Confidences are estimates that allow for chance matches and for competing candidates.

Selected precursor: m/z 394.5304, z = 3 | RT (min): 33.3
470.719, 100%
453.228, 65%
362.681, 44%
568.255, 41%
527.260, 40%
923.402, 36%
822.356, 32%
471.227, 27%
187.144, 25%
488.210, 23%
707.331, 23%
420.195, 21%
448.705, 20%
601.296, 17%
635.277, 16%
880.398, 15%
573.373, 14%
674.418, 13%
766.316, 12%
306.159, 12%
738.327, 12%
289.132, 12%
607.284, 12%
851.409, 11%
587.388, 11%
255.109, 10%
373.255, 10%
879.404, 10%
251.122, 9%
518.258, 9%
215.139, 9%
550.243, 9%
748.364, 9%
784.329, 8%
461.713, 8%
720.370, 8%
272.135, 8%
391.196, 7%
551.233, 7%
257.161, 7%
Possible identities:
* GAITDRDFMR: confident
Modified residues: none; Chemical formula: C49H80N16O16S; Calculated mass: 1180.5659 Da; Error: +2.9 ppm; Matched intensity: 67%; Source protein: I/6 autoantigen-like protein (LMXM_22_1460, E9AVX8); Position in protein: 129-138; Taxon: Leishmania mexicana
Interpreted peaks: y2 (306.159), y3 (453.228), y4 (568.255), y5²⁺ (362.681), y6²⁺ (420.195), y7²⁺ (470.719), y8²⁺ (527.260), y2-NH3 (289.132), y4-H2O (550.243), y4-NH3 (551.233), y5-NH3 (707.331), y6-NH3 (822.356), y7-NH3 (923.402), y7-H2O²⁺ (461.713), y8-H2O²⁺ (518.258), IT-CO internal (187.144), IT internal (215.139), DR internal (272.135), TDRD internal (488.210)

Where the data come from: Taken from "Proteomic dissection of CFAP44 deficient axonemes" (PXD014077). The sample was obtained from Leishmania mexicana MHOM/GT/2001/U1103. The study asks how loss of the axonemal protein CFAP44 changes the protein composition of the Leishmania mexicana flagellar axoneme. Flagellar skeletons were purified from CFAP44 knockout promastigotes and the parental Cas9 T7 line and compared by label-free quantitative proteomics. Sample details: strain: MHOM/GT/2001/U1103 Cas9 T7; material: flagellar skeletons (axonemes) of promastigotes; genotype: parental (Cas9 T7); extract: detergent- and salt-insoluble flagellar skeleton fraction. The digesting enzyme was trypsin. Instrument: Q Exactive, HCD.